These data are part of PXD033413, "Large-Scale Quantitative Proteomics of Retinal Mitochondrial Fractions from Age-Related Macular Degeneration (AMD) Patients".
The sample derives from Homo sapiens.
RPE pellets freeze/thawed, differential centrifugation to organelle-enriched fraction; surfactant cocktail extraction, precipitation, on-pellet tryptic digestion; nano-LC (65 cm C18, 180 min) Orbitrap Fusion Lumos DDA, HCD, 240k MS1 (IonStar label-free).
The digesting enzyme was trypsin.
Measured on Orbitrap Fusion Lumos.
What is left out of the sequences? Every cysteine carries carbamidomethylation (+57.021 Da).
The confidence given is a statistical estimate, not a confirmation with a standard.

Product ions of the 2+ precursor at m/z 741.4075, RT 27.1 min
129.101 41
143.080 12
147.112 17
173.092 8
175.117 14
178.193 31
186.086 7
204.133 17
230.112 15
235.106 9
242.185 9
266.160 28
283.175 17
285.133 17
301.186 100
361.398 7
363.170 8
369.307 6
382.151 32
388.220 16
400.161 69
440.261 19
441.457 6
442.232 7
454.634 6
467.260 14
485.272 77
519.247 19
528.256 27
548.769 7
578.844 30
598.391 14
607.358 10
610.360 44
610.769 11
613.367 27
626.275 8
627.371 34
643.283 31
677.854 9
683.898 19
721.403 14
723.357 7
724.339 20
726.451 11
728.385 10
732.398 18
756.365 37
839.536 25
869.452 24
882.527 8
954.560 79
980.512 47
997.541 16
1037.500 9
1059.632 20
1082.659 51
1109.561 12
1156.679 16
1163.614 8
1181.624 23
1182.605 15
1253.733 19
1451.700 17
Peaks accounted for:
y1 +K: 147.112
y2 +G: 204.133
y3 +P: 301.186
y4 +S: 388.220
y5 +P: 485.272
y6 +K: 613.367
y7 +L: 726.451
y8 +I: 839.536
y9 +D: 954.560
y10 +K: 1082.659
y11 2+ +H: 610.360
y12 2+ +F: 683.898
b3 +DFH: 400.161
b4 +K: 528.256
b5 +D: 643.283
b6 +I: 756.365
b7 +L: 869.452
b8 +K: 997.541
b10 +PS: 1181.624
y1-H2O: 129.101
y3-H2O: 283.175
y5-H2O: 467.260
b3-H2O: 382.151
b8-NH3: 980.512
b10-H2O: 1163.614
a2: 235.106
precursor-H2O 2+: 732.398
int. LK: 242.185
int. HK: 266.160
int. FH: 285.133
Top candidate: DFHKDILKPSPGK
Assignment confidence: high
Close rivals: -
Error: -2.3 ppm
Matched intensity: 68%
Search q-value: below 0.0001
Source protein: Sodium- and chloride-dependent taurine transporter (SLC6A6, P31641)
Protein's organism: Homo sapiens
Neutral mass: 1480.800 Da
Probable second peptide in the scan: TQPPPKLPVGPSHK, charge 2, m/z 741.92; its peaks: b2 230.112, y7 721.403, y10 1059.632, y11 1156.679, y12 1253.733